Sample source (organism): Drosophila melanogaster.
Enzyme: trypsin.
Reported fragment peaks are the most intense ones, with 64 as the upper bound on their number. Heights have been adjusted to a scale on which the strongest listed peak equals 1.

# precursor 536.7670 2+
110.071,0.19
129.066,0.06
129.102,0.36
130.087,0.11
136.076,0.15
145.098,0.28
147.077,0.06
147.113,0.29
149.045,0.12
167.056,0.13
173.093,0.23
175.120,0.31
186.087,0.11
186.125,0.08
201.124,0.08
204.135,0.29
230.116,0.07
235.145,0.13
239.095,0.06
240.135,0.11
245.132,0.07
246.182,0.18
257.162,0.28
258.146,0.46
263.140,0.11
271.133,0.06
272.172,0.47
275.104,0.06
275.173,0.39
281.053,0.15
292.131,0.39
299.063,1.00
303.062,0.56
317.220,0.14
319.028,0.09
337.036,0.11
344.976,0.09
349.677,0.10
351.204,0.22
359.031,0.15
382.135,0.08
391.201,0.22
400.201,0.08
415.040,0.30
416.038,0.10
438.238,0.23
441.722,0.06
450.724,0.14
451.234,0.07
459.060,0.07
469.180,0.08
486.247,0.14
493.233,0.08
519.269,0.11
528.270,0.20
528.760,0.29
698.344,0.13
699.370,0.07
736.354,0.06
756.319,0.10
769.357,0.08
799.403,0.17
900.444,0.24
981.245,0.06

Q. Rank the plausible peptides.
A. {"TATTHEDLGK": 0.99}

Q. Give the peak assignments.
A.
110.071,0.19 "immonium H"
129.066,0.06 "?"
129.102,0.36 "y1-H2O+"
130.087,0.11 "y1-NH3+"
136.076,0.15 "?"
145.098,0.28 "a2+"
147.077,0.06 "?"
147.113,0.29 "y1+"
149.045,0.12 "?"
167.056,0.13 "?"
173.093,0.23 "b2+"
175.120,0.31 "?"
186.087,0.11 "?"
186.125,0.08 "y2-H2O+"
201.124,0.08 "?"
204.135,0.29 "y2+"
230.116,0.07 "?"
235.145,0.13 "?"
239.095,0.06 "?"
240.135,0.11 "?"
245.132,0.07 "?"
246.182,0.18 "?"
257.162,0.28 "?"
258.146,0.46 "?"
263.140,0.11 "?"
271.133,0.06 "?"
272.172,0.47 "?"
275.104,0.06 "?"
275.173,0.39 "?"
281.053,0.15 "?"
292.131,0.39 "?"
299.063,1.00 "?"
303.062,0.56 "?"
317.220,0.14 "y3+"
319.028,0.09 "?"
337.036,0.11 "?"
344.976,0.09 "?"
349.677,0.10 "y6++"
351.204,0.22 "?"
359.031,0.15 "?"
382.135,0.08 "internal-HED"
391.201,0.22 "y7-H2O++"
400.201,0.08 "y7++"
415.040,0.30 "?"
416.038,0.10 "?"
438.238,0.23 "?"
441.722,0.06 "y8-H2O++"
450.724,0.14 "y8++"
451.234,0.07 "?"
459.060,0.07 "?"
469.180,0.08 "?"
486.247,0.14 "y9++"
493.233,0.08 "?"
519.269,0.11 "?"
528.270,0.20 "?"
528.760,0.29 "?"
698.344,0.13 "y6+"
699.370,0.07 "?"
736.354,0.06 "?"
756.319,0.10 "b7+"
769.357,0.08 "?"
799.403,0.17 "y7+"
900.444,0.24 "y8+"
981.245,0.06 "?"

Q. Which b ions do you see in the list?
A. b2 and b7.